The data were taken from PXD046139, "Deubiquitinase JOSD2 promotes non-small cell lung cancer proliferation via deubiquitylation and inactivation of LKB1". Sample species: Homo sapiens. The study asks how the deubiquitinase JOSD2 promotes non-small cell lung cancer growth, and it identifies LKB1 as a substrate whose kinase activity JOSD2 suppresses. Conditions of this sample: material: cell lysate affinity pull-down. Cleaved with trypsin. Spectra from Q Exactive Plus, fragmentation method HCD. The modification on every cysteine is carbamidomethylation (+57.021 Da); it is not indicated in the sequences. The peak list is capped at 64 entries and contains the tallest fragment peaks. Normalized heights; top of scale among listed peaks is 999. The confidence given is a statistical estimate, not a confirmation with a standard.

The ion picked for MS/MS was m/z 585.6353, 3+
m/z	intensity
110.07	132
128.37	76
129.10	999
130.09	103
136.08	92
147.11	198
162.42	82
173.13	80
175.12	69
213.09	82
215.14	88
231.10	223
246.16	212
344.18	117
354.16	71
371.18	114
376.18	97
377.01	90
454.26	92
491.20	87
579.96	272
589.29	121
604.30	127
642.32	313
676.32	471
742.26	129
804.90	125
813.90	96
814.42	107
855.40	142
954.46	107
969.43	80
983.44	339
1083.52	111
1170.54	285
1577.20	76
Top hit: KTEIISEVNHLDNDK
Estimated probability: 0.99
Also possible: none close
PTMs: none; Chemical formula: C74H123N21O28; Theoretical neutral mass: 1753.8846 Da; Explained intensity: 62%; Cleavages seen: 11 of 14; Protein's organism: Homo sapiens
Fragment matches: immonium H (110.07), y(1)-18 (129.10), y(1)-17 (130.09), y(1) (147.11), int. TE (231.10), int. TEI (344.18), y(6)^2 (371.18), y(3) (376.18), b(4)-18 (454.26), y(4) (491.20), p-17^3 (579.96), y(5) (604.30), y(11)^2 (642.32), b(14)^2 (804.90), y(14)^2 (813.90), y(7) (855.40), y(8) (954.46), y(9) (1083.52), y(10) (1170.54)